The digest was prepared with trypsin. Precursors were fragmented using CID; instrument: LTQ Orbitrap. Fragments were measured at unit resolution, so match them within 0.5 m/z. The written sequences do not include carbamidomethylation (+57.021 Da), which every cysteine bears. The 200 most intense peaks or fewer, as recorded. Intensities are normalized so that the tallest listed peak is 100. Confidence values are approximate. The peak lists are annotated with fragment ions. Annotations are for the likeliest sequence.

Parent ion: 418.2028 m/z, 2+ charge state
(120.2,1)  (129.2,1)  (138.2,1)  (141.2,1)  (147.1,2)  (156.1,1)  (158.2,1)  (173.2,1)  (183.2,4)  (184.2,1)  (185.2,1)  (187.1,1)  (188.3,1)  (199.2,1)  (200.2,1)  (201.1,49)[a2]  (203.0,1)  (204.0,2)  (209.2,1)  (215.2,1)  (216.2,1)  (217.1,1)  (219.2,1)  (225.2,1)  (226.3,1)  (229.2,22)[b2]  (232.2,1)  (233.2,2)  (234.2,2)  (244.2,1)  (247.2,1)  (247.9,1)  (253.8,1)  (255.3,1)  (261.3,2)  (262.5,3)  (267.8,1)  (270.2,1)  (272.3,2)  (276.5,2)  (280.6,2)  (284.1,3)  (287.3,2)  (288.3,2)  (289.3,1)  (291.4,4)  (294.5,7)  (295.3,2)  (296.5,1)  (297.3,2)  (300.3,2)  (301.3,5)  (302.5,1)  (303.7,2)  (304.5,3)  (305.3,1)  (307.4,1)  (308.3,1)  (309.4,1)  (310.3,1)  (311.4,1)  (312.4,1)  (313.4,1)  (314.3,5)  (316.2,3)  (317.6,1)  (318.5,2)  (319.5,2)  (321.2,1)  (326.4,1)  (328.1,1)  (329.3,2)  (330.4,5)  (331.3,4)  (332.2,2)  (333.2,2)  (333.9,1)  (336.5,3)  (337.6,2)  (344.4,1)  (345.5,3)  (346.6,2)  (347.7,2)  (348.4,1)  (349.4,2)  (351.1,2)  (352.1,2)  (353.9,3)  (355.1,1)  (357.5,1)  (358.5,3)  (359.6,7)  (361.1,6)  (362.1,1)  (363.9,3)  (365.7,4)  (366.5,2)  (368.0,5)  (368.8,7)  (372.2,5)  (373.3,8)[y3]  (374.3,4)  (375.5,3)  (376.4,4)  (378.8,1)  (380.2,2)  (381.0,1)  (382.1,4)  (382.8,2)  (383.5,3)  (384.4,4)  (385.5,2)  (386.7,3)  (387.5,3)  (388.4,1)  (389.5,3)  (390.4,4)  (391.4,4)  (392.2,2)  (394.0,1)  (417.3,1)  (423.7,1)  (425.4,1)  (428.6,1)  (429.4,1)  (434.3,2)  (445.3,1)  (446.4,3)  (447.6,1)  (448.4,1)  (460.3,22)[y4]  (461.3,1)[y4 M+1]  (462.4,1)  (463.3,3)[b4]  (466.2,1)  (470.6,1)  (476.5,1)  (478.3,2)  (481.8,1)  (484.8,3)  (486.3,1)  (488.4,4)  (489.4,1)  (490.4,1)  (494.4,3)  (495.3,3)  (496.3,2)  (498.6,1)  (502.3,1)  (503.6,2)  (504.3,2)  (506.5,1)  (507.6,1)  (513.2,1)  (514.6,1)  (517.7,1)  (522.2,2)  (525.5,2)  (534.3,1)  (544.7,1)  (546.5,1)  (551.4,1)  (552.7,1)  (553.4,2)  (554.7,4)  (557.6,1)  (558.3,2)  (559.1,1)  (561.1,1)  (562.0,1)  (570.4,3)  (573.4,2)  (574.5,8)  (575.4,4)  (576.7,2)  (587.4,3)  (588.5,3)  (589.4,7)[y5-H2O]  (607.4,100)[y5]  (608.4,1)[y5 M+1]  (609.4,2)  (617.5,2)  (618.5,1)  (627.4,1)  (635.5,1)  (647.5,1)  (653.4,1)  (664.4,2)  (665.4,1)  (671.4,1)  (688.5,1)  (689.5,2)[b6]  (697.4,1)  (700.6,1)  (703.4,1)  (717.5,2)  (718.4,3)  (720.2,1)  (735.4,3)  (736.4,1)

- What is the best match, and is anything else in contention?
  1. DLFSPEK | 98%

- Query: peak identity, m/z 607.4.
  m/z 607.4 represents y5, namely the last 5 residues (FSPEK), charge 1+.

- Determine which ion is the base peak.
  The annotation at m/z 607.4 is y5, which stands for the last 5 residues (FSPEK), charge 1+.